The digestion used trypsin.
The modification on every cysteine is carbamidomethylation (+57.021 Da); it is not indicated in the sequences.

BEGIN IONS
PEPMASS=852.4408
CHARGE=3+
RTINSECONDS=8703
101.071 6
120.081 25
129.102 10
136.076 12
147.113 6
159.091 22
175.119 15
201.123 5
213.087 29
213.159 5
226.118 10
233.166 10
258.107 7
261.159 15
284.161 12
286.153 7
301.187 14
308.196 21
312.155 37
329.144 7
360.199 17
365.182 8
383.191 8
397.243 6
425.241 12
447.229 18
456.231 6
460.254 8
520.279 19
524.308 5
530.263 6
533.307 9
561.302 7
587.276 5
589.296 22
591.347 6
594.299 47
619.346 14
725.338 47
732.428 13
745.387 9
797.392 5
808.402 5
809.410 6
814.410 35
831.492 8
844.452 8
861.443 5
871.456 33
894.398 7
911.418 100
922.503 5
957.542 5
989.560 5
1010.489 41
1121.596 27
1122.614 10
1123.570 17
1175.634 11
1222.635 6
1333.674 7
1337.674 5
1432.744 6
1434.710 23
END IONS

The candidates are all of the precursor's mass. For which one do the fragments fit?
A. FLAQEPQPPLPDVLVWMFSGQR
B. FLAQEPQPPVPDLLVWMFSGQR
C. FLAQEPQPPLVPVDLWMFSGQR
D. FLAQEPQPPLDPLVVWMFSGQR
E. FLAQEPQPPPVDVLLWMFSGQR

FLAQEPQPPLPDVLVWMFSGQR, listed as A. The counts of b and y ions that match are 19 for A, 14 for B, 13 for C, 16 for D and 11 for E.

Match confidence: confident
Peak identities: 101.071 (immonium Q); 120.081 (immonium F); 159.091 (immonium W); 175.119 (y1); 213.087 (internal PD); 213.159 (internal VL); 226.118 (internal PQ); 233.166 (a2); 258.107 (internal QE); 261.159 (b2); 286.153 (y2-NH3); 308.196 (internal PPL); 312.155 (internal PDV); 329.144 (internal AQE); 360.199 (y3); 425.241 (internal LPDV); 447.229 (y4); 460.254 (b4); 524.308 (internal PDVLV); 533.307 (internal PQPPL); 561.302 (a5); 589.296 (b5); 594.299 (y5); 619.346 (internal PPLPDV); 725.338 (y6); 814.410 (b7); 871.456 (y15++); 894.398 (y7-NH3); 911.418 (y7); 1010.489 (y8); 1121.596 (b10); 1123.570 (y9); 1222.635 (y10); 1333.674 (b12); 1337.674 (y11); 1432.744 (b13); 1434.710 (y12)